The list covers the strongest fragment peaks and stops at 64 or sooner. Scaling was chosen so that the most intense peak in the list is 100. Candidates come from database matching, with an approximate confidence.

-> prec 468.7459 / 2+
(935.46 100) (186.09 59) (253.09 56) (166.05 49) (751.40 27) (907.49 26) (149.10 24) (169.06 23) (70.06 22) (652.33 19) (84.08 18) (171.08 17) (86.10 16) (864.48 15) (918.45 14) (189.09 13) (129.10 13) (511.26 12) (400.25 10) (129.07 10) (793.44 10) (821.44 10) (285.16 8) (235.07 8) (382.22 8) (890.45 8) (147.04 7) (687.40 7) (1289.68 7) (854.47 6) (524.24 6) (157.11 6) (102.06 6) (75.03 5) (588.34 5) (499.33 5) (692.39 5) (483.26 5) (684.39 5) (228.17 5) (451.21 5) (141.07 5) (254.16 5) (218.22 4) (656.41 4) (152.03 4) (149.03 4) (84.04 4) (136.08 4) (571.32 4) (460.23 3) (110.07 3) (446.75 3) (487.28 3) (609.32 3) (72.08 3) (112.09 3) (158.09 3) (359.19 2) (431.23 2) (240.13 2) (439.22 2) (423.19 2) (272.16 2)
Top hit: GQVKTGISM(+15.99)
Est. probability: 99%
Modified residues: oxidation on M9
Molecular formula: C38H69N11O14S
Calculated mass: 935.4746 Da
Precursor mass error: +2.8 ppm
Species: Homo sapiens
Observed mass: 935.477 Da
Residues the ladder does not order: G1-Q2
Ion assignments:
immonium V	72.08
immonium Q-17	84.04
immonium K-17	84.08
immonium L/I	86.10
y1-64	102.06
a2	158.09
y1	166.05
b2-17	169.06
b2	186.09
y2-64	189.09
y2-18	235.07
y2	253.09
internal TGI	272.16
b3	285.16
y4-64	359.19
internal KTGI	400.25
y4	423.19
y8-18^2	431.23
precursor-17^2	460.23
y5	524.24
b6	571.32
y6-64	588.34
y6	652.33
a7	656.41
b7	684.39
y7-64	687.40
y7	751.40

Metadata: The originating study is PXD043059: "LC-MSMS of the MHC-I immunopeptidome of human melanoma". Organism of origin: Homo sapiens. Sample conditions: extract: MHC class I immunoprecipitated peptides. Digestion enzyme: none used. Data were collected on orbitrap.